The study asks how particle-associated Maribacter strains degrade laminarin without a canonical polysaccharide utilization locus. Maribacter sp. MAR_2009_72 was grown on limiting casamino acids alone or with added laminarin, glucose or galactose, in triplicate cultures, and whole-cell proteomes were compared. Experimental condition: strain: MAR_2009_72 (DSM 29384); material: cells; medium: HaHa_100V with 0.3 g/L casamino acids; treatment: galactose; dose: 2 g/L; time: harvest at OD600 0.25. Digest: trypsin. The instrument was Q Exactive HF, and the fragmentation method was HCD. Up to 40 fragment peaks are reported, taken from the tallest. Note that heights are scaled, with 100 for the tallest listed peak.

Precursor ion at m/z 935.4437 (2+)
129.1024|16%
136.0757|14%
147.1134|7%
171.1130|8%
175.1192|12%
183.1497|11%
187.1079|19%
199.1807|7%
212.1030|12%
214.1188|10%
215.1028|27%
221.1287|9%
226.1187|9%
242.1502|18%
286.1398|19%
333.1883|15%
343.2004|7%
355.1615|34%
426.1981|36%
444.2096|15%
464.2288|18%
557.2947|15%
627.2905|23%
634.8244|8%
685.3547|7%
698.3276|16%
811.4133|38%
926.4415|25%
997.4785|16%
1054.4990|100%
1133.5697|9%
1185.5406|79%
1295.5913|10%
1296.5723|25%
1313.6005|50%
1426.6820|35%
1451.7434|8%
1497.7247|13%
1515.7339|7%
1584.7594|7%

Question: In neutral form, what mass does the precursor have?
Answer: With 1.00728 as the proton mass, (m/z − 1.00728) × 2 = 1868.873 Da.

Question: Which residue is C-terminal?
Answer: That is arginine (R).

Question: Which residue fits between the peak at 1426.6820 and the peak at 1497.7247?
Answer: The residue matching the gap of 71.0427 is alanine (A), residue mass 71.0371.

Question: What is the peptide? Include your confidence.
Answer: DVASALQMGADLAYMGTR (99%)

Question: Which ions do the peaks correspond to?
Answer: 136.0757 immonium Y | 171.1130 internal VA | 175.1192 y1 | 187.1079 a2 | 215.1028 b2 | 242.1502 internal LQ | 286.1398 b3 | 333.1883 y3 | 343.2004 internal ASAL | 355.1615 b4-H2O | 426.1981 b5-H2O | 444.2096 b5 | 464.2288 y4 | 557.2947 b6 | 627.2905 y5 | 685.3547 b7 | 698.3276 y6 | 811.4133 y7 | 926.4415 y8 | 997.4785 y9 | 1054.4990 y10 | 1185.5406 y11 | 1295.5913 y12-H2O | 1296.5723 y12-NH3 | 1313.6005 y12 | 1426.6820 y13 | 1497.7247 y14 | 1584.7594 y15

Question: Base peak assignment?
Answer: The peak at m/z 1054.4990 comes from y10, that is, the last 10 residues (GADLAYMGTR), charge 1+.

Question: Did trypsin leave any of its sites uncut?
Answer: None were missed.

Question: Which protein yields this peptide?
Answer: Nitronate monooxygenase (V1I91_05230, A0ABU7IR81, Maribacter cobaltidurans), residues 189 to 206.

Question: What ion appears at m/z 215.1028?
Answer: The annotation at m/z 215.1028 is b2, which stands for the first 2 residues (DV), charge 1+.